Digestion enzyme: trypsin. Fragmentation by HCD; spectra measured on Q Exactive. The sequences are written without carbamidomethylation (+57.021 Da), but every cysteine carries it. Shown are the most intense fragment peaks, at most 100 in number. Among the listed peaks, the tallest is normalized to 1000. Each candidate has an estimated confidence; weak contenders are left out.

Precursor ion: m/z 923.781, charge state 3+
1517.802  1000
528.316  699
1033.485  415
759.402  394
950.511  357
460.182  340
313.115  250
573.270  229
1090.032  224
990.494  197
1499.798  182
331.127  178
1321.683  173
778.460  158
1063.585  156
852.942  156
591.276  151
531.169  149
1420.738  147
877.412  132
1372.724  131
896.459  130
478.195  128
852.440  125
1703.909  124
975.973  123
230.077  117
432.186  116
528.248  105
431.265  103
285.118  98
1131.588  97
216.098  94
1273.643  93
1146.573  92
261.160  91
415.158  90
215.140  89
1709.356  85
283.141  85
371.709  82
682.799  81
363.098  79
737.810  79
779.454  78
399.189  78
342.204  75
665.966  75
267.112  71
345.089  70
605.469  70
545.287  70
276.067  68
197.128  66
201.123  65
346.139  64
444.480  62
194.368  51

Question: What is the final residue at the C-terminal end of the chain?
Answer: K (lysine).

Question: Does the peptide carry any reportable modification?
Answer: Yes. To report: deamidation on N8.

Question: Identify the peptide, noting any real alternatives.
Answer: DGGTFLLN(+0.98)CSWPVEEIGDHLPGQVK
Confidence in the match: 0.98
Other contenders: -

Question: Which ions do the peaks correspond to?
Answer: PV internal (197.128); GGT internal (216.098); b3 (230.077); FL internal (261.160); N(+0.98)C internal (276.067); PGQ internal (283.141); b4-18 (313.115); b4 (331.127); LLN(+0.98) internal (342.204); N(+0.98)CS-18 internal (345.089); N(+0.98)CS internal (363.098); y4 (431.265); b5-18 (460.182); b5 (478.195); y5 (528.316); b6-18 (573.270); b6 (591.276); y14^2 (759.402); y7 (778.460); y15^2 (852.440); y15^2 isotope (852.942); y9 (950.511); y17^2 (975.973); y18^2 (1033.485); y10 (1063.585); y19^2 (1090.032); y20^2 (1146.573); y12 (1321.683); y13 (1420.738); y14-18 (1499.798); y14 (1517.802); y15 (1703.909)

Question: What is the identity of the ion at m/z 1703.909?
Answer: m/z: 1703.909 | Ion: y15 | Description: the last 15 residues (WPVEEIGDHLPGQVK), charge 1+

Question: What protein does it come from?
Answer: Pyruvate:ferredoxin oxidoreductase (nifJ, B0MBA7, Anaerostipes caccae), residues 502 to 526.

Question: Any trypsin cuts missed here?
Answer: No site was missed.

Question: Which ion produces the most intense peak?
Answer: That's y14 at m/z 1517.802, in other words the last 14 residues (PVEEIGDHLPGQVK), charge 1+.